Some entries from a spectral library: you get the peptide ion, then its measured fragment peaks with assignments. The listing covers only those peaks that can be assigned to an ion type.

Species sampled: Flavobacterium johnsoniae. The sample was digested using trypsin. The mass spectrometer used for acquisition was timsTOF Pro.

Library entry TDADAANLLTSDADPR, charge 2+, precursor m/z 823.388
peak(255.1450, 12) = y2-NH3
peak(272.1727, 82) = y2
peak(474.1778, 17) = b5
peak(545.2241, 61) = b6
peak(573.2677, 19) = y5
peak(641.2534, 24) = b7-H2O
peak(642.2382, 33) = b7-NH3
peak(659.2658, 28) = b7
peak(660.2931, 100) = y6
peak(755.3188, 20) = b8-NH3
peak(761.3414, 88) = y7
peak(772.3437, 69) = b8
peak(868.4131, 11) = b9-NH3
peak(874.4243, 87) = y8
peak(885.4310, 23) = b9
peak(1101.5502, 28) = y10
peak(1172.5863, 25) = y11
ID confidence: 99%